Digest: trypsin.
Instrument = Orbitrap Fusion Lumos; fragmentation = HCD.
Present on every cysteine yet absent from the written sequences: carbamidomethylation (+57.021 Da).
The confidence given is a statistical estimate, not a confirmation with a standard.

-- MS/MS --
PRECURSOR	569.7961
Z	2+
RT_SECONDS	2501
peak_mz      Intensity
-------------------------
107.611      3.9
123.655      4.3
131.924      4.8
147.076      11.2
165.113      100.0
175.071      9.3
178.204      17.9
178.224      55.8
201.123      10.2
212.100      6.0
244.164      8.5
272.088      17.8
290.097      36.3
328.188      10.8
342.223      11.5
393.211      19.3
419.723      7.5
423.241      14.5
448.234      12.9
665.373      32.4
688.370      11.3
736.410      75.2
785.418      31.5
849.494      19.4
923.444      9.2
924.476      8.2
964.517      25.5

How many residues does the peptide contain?
9 residues long.

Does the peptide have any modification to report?
Yes, as follows: a diglycine remnant of ubiquitin on K6.

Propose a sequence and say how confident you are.
1) SSDIAK(gg)TFR, 0.99

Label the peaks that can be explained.
ion	m/z
y5	736.410
b3	290.097
y4	665.373
y7	964.517
y6	849.494
b3-H2O	272.088
a2	147.076
b2	175.071